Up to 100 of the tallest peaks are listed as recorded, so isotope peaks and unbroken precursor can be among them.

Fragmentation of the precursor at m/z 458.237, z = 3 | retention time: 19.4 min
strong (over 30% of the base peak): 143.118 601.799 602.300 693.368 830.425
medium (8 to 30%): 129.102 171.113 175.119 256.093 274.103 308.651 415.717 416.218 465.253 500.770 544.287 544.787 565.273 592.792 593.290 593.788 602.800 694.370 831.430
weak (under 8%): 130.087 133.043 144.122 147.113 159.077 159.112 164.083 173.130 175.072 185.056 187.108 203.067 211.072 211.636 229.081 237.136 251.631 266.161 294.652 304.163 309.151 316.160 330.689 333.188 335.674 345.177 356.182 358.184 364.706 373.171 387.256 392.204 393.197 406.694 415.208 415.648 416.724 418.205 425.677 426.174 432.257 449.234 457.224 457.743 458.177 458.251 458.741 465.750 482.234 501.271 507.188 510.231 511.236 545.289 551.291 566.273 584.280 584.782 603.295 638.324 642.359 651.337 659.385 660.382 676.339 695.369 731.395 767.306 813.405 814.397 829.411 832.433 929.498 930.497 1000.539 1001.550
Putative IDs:
- AVN[Deamidated]SAVHKFNER (0.99)
Modifications: deamidation on N3 | Molecular formula: C59H93N19O19 | Calculated monoisotopic mass: 1371.6895 Da | Bond coverage: 11 of 11 | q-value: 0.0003 | Protein match: Cystatin kininogen-type domain-containing protein (kng1, A0A8P4KQN8) | Position in protein: 120-131 | Observed mass: 1371.689 Da
What each peak is: a2 (143.12) | y10++ (601.80) | y10++ M+1 (602.30) | y6 (830.43) | y5 (693.37) | y6++ (415.72) | b2 (171.11) | y4 (565.27) | y9++ (544.29) | int. N[Deamidated]SA-H2O (256.09) | int. N[Deamidated]SA (274.10) | y10++ M+2 (602.80) | y6 M+1 (831.43) | y10-NH3++ (593.29) | y9++ M+1 (544.79) | y6++ M+1 (416.22) | y1 (175.12) | y5 M+1 (694.37) | y8++ (500.77) | y7++ (465.25) | y10-H2O++ (592.79) | y10-NH3++ M+1 (593.79) | a2 M+1 (144.12) | int. HK (266.16) | y4 M+1 (566.27) | int. N[Deamidated]S-H2O (185.06) | y7 (929.50) | y8++ M+1 (501.27) | y11++ (651.34) | int. N[Deamidated]S (203.07) | int. N[Deamidated]S-CO (175.07) | int. VH (237.14) | b4 (373.17) | y7++ M+1 (465.75) | a4 (345.18) | y3 (418.21) | y6-NH3 (813.41) | y8 (1000.54) | y9++ M+2 (545.29) | y6 M+2 (832.43) | y6++ M+2 (416.72) | y5-NH3 (676.34) | y2 (304.16) | y7 M+1 (930.50) | y5 M+2 (695.37) | int. SA (159.08) | y8 M+1 (1001.55)

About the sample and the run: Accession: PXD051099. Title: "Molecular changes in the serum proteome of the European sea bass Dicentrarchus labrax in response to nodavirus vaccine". Species sampled: Dicentrarchus labrax. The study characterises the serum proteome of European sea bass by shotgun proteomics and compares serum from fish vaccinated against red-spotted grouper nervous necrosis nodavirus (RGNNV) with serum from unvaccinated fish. Recorded for this sample: material: blood serum. The digestion used trypsin. The experiment used Orbitrap Exploris 480 as its mass spectrometer.